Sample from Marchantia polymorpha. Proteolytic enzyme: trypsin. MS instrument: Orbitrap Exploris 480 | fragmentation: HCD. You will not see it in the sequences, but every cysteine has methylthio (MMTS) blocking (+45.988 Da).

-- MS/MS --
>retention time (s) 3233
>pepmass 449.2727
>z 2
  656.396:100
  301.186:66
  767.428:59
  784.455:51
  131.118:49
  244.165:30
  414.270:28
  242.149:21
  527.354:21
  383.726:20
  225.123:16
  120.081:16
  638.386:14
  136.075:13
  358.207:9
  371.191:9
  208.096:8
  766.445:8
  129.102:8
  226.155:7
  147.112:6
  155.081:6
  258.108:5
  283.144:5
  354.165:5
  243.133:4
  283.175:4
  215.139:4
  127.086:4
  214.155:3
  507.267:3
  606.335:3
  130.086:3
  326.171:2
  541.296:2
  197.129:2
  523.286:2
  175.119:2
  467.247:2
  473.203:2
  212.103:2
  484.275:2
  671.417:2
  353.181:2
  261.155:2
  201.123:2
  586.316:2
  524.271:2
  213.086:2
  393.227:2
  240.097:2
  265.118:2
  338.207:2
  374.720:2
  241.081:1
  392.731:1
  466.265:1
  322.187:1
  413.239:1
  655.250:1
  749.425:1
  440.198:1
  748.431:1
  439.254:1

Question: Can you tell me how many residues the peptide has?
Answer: Number of residues: 8.

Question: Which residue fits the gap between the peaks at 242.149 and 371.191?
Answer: Taking the difference yields 129.042, in agreement with glutamate (E), residue mass 129.043.

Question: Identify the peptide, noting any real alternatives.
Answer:
#1 LQELLGPK (99%)

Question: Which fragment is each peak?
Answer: y1 at 147.11, y2 at 244.17, y3 at 301.19, y4 at 414.27, y5 at 527.35, y6 at 656.40, y7 at 784.46, y7^2+ at 392.73, b2 at 242.15, b3 at 371.19, b4 at 484.28, y1-H2O at 129.10, y1-NH3 at 130.09, y2-H2O at 226.16, y3-H2O at 283.18, y6-H2O at 638.39, y7-H2O at 766.45, y7-NH3 at 767.43, y7-H2O^2+ at 383.73, b2-NH3 at 225.12, b3-H2O at 353.18, b3-NH3 at 354.17, b4-H2O at 466.27, b4-NH3 at 467.25, a2 at 214.16, GP-CO internal at 127.09, GP internal at 155.08, EL-CO internal at 215.14, QE-H2O internal at 240.10, EL internal at 243.13, QE internal at 258.11, ELLG internal at 413.24

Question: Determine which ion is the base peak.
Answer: For m/z 656.396, the assignment is y6: the last 6 residues (ELLGPK), charge 1+.